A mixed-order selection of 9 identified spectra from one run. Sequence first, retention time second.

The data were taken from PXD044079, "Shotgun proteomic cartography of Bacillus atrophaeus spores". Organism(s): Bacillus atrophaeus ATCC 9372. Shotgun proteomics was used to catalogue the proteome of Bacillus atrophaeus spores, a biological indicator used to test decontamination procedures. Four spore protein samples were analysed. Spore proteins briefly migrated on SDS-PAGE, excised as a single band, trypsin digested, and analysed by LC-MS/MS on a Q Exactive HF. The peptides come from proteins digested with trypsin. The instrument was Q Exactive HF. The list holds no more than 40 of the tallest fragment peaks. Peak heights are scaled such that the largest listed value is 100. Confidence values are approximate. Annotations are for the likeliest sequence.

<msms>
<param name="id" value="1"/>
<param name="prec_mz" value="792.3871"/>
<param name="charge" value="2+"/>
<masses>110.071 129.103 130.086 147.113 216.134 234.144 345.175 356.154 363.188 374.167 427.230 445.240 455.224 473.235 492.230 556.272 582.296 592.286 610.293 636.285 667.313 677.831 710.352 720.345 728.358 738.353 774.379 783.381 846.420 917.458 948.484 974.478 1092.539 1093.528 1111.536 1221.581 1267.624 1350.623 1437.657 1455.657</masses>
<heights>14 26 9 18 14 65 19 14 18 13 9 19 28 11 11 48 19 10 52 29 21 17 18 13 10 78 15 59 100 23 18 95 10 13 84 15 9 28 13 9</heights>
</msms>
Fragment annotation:
m/z 147.113: y1
m/z 234.144: y2
m/z 363.188: y3
m/z 492.230: y4
m/z 636.285: y6
m/z 846.420: y8
m/z 917.458: y9
m/z 974.478: y10
m/z 1111.536: y11
m/z 556.272: y11 2+
m/z 1267.624: y13
m/z 677.831: y14 2+
m/z 728.358: y15 2+
m/z 374.167: b5
m/z 473.235: b6
m/z 610.293: b7
m/z 667.313: b8
m/z 738.353: b9
m/z 948.484: b11
m/z 1092.539: b13
m/z 1221.581: b14
m/z 1350.623: b15
m/z 1437.657: b16
m/z 129.103: y1-H2O
m/z 130.086: y1-NH3
m/z 216.134: y2-H2O
m/z 345.175: y3-H2O
m/z 1093.528: y11-H2O
m/z 356.154: b5-H2O
m/z 455.224: b6-H2O
m/z 592.286: b7-H2O
m/z 720.345: b9-H2O
m/z 445.240: a6
m/z 582.296: a7
m/z 783.381: p-H2O 2+
m/z 110.071: Imm-H
Interpretation: AGTSGVHGAPLGSEESK 99%
RT (min): 27.5

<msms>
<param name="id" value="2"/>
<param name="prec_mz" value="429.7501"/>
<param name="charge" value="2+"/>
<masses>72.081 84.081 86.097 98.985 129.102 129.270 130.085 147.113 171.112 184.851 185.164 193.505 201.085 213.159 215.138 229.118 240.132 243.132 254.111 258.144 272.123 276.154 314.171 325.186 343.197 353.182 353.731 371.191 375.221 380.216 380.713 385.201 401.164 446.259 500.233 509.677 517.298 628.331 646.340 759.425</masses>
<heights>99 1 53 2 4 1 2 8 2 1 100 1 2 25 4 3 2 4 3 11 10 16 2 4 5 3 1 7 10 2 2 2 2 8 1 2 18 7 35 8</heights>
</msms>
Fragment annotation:
m/z 147.113: y1
m/z 276.154: y2
m/z 375.221: y3
m/z 446.259: y4
m/z 517.298: y5
m/z 646.340: y6
m/z 759.425: y7
m/z 380.216: y7 2+
m/z 213.159: b2
m/z 129.102: y1-H2O
m/z 130.085: y1-NH3
m/z 258.144: y2-H2O
m/z 628.331: y6-H2O
m/z 185.164: a2
m/z 171.112: int. AV
m/z 201.085: int. EA
m/z 215.138: int. LE-CO
m/z 229.118: int. VE
m/z 243.132: int. LE
m/z 254.111: int. EAA-H2O
m/z 272.123: int. EAA
m/z 314.171: int. LEA
m/z 371.191: int. EAAV
m/z 72.081: Imm-V
m/z 84.081: Imm-K-NH3
m/z 86.097: Imm-L/I
Interpretation: VLEAAVEK 99%
RT (min): 35.2

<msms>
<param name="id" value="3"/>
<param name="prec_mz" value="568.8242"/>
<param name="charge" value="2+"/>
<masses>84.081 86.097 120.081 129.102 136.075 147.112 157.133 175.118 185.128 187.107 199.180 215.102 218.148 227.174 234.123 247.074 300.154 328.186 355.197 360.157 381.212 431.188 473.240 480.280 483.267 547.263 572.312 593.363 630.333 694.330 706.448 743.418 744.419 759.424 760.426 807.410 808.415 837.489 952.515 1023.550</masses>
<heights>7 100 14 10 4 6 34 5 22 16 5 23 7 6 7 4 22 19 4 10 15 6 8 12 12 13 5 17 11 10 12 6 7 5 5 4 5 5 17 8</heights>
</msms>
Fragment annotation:
m/z 147.112: y1
m/z 218.148: y2
m/z 381.212: y3
m/z 480.280: y4
m/z 593.363: y5
m/z 706.448: y6
m/z 837.489: y7
m/z 952.515: y8
m/z 1023.550: y9
m/z 185.128: b2
m/z 300.154: b3
m/z 129.102: y1-H2O
m/z 157.133: a2
m/z 199.180: int. II-CO
m/z 227.174: int. II
m/z 247.074: int. DM
m/z 360.157: int. DMI
m/z 473.240: int. DMII
m/z 84.081: Imm-K-NH3
m/z 86.097: Imm-L/I
m/z 136.075: Imm-Y
Interpretation: LADMIIVYAK 99%
RT (min): 94.3

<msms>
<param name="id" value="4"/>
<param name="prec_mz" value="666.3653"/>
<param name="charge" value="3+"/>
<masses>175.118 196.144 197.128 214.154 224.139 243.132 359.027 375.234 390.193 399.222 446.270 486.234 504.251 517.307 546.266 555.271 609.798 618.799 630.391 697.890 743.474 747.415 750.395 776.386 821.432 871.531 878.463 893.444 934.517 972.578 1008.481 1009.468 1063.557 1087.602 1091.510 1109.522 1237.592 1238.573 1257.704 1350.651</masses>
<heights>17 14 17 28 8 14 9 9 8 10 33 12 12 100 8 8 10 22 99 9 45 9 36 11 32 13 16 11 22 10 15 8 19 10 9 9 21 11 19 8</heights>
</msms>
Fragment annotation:
m/z 175.118: y1
m/z 375.234: y3
m/z 446.270: y4
m/z 517.307: y5
m/z 630.391: y6
m/z 743.474: y7
m/z 871.531: y8
m/z 972.578: y9
m/z 1087.602: y10
m/z 1257.704: y12
m/z 697.890: y13 2+
m/z 747.415: y14 2+
m/z 878.463: y16 2+
m/z 224.139: b2-H2O
m/z 486.234: b4-H2O
m/z 390.193: b7-H2O 2+
m/z 893.444: b8-NH3
m/z 1008.481: b9-NH3
m/z 1109.522: b10-NH3
m/z 618.799: b11-H2O 2+
m/z 1350.651: b12-NH3
m/z 214.154: a2
Interpretation: QIFDVHGLDTQIIAASIR 99%
Apparently also in the isolation window: GVIEIAPLAYMR/2 at m/z 666.87, with b4 399.222, y6 750.395, y7 821.432, y8 934.517, y9 1063.557
RT (min): 110.6

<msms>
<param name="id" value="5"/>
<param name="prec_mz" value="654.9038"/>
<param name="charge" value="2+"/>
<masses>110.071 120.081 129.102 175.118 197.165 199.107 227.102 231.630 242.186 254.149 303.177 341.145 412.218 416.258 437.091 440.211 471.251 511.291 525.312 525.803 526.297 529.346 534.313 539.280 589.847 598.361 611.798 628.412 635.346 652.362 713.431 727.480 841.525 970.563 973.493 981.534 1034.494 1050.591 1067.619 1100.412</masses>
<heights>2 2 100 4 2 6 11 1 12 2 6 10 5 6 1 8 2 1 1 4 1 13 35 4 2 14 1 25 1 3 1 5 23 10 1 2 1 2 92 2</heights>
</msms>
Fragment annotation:
m/z 175.118: y1
m/z 303.177: y3
m/z 416.258: y4
m/z 529.346: y5
m/z 628.412: y6
m/z 727.480: y7
m/z 841.525: y8
m/z 970.563: y9
m/z 1067.619: y10
m/z 534.313: y10 2+
m/z 598.361: y11 2+
m/z 242.186: b2
m/z 1050.591: y10-NH3
m/z 525.312: y10-H2O 2+
m/z 525.803: y10-NH3 2+
m/z 589.847: y11-NH3 2+
m/z 199.107: int. PE-CO
m/z 227.102: int. PE
m/z 341.145: int. PEN
m/z 440.211: int. PENV
m/z 539.280: int. PENVV
m/z 652.362: int. PENVVI
Interpretation: IKPENVVIIGAR 99%
RT (min): 61.6

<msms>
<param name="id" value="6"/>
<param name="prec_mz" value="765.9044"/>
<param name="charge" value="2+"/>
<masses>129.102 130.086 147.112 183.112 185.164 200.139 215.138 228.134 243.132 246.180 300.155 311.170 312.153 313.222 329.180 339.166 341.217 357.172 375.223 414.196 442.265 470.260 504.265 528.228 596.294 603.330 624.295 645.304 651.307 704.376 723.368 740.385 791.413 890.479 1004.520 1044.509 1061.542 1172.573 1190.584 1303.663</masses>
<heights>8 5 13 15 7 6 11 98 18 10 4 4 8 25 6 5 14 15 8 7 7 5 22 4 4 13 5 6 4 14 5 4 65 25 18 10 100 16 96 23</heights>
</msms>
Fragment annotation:
m/z 147.112: y1
m/z 246.180: y2
m/z 375.223: y3
m/z 504.265: y4
m/z 603.330: y5
m/z 704.376: y6
m/z 791.413: y7
m/z 890.479: y8
m/z 1004.520: y9
m/z 1061.542: y10
m/z 1190.584: y11
m/z 1303.663: y12
m/z 228.134: b3
m/z 341.217: b4
m/z 470.260: b5
m/z 740.385: b8
m/z 129.102: y1-H2O
m/z 130.086: y1-NH3
m/z 1044.509: y10-NH3
m/z 1172.573: y11-H2O
m/z 624.295: b7-NH3
m/z 723.368: b8-NH3
m/z 200.139: a3
m/z 313.222: a4
m/z 442.265: a5
m/z 215.138: int. IE-CO
m/z 243.132: int. IE
m/z 300.155: int. IEG
m/z 414.196: int. IEGN
Interpretation: AGVIEGNVSTVEEVK 99%
RT (min): 69.0

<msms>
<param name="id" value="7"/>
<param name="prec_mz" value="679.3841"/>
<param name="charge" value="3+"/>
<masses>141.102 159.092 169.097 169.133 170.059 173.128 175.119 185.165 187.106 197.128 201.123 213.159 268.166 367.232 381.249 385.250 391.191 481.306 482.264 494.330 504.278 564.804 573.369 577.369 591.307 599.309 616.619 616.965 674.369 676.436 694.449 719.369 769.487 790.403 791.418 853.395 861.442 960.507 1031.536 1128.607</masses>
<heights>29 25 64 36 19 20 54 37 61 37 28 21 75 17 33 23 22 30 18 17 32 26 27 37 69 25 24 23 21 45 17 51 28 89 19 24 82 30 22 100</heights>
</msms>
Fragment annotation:
m/z 175.119: y1
m/z 391.191: y3
m/z 504.278: y4
m/z 591.307: y5
m/z 719.369: y6
m/z 790.403: y7
m/z 861.442: y8
m/z 960.507: y9
m/z 1031.536: y10
m/z 1128.607: y11
m/z 564.804: y11 2+
m/z 482.264: b5
m/z 187.106: a2
m/z 141.102: int. PA-CO
m/z 169.097: int. PA
m/z 169.133: int. VP-CO
m/z 173.128: int. TV-CO
m/z 197.128: int. VP
m/z 201.123: int. TV
m/z 268.166: int. PVA
m/z 367.232: int. VPVA
m/z 381.249: int. PVAI
m/z 494.330: int. PVAIL
Interpretation: DVPVAILTVPAVAAQSITDR 99%
RT (min): 119.5

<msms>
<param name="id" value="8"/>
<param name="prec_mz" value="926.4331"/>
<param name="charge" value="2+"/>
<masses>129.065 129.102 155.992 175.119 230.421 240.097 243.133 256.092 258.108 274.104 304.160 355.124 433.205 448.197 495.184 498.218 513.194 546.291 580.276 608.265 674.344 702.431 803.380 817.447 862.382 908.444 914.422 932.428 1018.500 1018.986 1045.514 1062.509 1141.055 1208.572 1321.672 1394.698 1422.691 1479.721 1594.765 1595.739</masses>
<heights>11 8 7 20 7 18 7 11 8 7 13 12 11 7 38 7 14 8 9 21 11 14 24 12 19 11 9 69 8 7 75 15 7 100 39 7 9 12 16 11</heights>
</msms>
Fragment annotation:
m/z 175.119: y1
m/z 304.160: y2
m/z 433.205: y3
m/z 546.291: y4
m/z 674.344: y5
m/z 803.380: y6
m/z 932.428: y7
m/z 1045.514: y8
m/z 1208.572: y9
m/z 1321.672: y10
m/z 1422.691: y11
m/z 1479.721: y12
m/z 1594.765: y13
m/z 258.108: b2
m/z 914.422: y7-H2O
m/z 240.097: b2-H2O
m/z 355.124: b3-H2O
m/z 513.194: b5-H2O
m/z 243.133: int. IE
m/z 256.092: int. DGT-H2O
m/z 274.104: int. DGT
Interpretation: EQDGTLYIEEQIEER 99%
RT (min): 98.1

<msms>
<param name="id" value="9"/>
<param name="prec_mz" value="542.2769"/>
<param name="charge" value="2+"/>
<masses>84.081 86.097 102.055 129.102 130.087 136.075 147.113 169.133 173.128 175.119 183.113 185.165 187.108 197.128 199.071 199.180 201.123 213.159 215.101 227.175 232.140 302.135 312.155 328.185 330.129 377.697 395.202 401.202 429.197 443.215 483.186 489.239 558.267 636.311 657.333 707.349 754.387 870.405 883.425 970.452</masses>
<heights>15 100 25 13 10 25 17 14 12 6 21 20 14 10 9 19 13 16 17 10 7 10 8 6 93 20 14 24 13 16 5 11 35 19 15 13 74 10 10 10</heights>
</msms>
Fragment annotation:
m/z 175.119: y1
m/z 232.140: y2
m/z 395.202: y3
m/z 558.267: y4
m/z 657.333: y5
m/z 754.387: y6
m/z 377.697: y6 2+
m/z 883.425: y7
m/z 970.452: y8
m/z 201.123: b2
m/z 183.113: b2-H2O
m/z 312.155: b3-H2O
m/z 173.128: a2
m/z 169.133: int. PV-CO
m/z 197.128: int. PV
m/z 86.097: Imm-L/I
m/z 102.055: Imm-E
m/z 136.075: Imm-Y
Interpretation: LSEPVYYGR 99%
RT (min): 55.9